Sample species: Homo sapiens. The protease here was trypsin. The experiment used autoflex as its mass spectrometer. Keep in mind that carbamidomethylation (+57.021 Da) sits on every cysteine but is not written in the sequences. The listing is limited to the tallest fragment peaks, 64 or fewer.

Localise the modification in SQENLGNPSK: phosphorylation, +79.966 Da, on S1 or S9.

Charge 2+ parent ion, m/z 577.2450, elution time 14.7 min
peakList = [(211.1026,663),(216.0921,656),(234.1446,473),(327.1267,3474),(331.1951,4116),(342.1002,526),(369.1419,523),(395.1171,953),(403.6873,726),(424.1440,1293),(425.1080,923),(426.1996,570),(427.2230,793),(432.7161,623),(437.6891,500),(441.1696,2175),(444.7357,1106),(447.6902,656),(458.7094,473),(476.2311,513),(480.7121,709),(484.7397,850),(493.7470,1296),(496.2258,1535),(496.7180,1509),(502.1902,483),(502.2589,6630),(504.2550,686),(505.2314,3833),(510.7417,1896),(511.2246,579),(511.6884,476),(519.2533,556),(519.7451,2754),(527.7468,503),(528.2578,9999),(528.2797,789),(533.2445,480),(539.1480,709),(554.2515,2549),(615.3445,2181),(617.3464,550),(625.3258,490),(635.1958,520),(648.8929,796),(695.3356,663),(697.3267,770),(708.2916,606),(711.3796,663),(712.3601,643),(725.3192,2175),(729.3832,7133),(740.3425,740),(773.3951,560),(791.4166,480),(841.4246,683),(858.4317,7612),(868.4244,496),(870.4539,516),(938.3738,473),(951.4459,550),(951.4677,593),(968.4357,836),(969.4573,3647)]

S1 accounts for y5 at 502.2589, y7 at 729.3832 and y8 at 858.4317, which S9 cannot do. S[Phospho]QENLGNPSK, modified at S1.

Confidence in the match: high
Interpreted peaks: 234.1446 = y2 | 327.1267 = b3-H3PO4 | 331.1951 = y3 | 425.1080 = b3 | 427.2230 = y4-H2O | 441.1696 = b4-H3PO4 | 484.7397 = y9-H2O(2+) | 493.7470 = y9(2+) | 502.2589 = y5 | 528.2578 = prec-H3PO4(2+) | 539.1480 = b4 | 554.2515 = b5-H3PO4 | 615.3445 = y6 | 635.1958 = b5-NH3 | 711.3796 = y7-H2O | 712.3601 = y7-NH3 | 725.3192 = b7-H3PO4 | 729.3832 = y7 | 858.4317 = y8 | 969.4573 = y9-NH3